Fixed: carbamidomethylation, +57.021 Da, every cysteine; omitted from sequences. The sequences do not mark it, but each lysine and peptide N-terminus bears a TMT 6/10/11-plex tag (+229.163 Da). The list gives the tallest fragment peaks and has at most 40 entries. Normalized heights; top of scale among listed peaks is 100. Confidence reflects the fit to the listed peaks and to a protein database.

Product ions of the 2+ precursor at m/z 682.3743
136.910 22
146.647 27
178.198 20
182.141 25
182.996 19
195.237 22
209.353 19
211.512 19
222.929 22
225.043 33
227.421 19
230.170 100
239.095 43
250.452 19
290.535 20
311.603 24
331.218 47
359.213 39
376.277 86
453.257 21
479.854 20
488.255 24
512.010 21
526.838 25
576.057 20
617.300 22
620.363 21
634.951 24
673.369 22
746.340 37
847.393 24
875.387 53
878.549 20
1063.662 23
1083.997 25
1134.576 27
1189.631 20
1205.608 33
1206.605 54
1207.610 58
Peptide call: EEEEELK
Assignment confidence: 0.90
Other candidates: EEEEEIK (0.05)
Modifications: only the fixed ones; Monoisotopic mass: 1362.7284 Da; Bonds covered: 6 of 6; Precursor neutral mass: 1362.734 Da
Ion assignments, taking the likeliest candidate:
136.910 22 ?
146.647 27 ?
178.198 20 ?
182.141 25 ?
182.996 19 ?
195.237 22 ?
209.353 19 ?
211.512 19 ?
222.929 22 ?
225.043 33 ?
227.421 19 ?
230.170 100 tag ion
239.095 43 ?
250.452 19 ?
290.535 20 ?
311.603 24 ?
331.218 47 a1+
359.213 39 b1+
376.277 86 y1+
453.257 21 ?
479.854 20 ?
488.255 24 b2+
512.010 21 ?
526.838 25 ?
576.057 20 ?
617.300 22 b3+
620.363 21 ?
634.951 24 ?
673.369 22 p-H2O++
746.340 37 b4+
847.393 24 a5+
875.387 53 b5+
878.549 20 ?
1063.662 23 ?
1083.997 25 ?
1134.576 27 ?
1189.631 20 ?
1205.608 33 ?
1206.605 54 ?
1207.610 58 ?

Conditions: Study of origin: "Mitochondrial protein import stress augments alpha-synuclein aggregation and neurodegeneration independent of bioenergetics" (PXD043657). Origin (species): Mus musculus. Digested with trypsin. What were the spectra measured on? Orbitrap Fusion Lumos.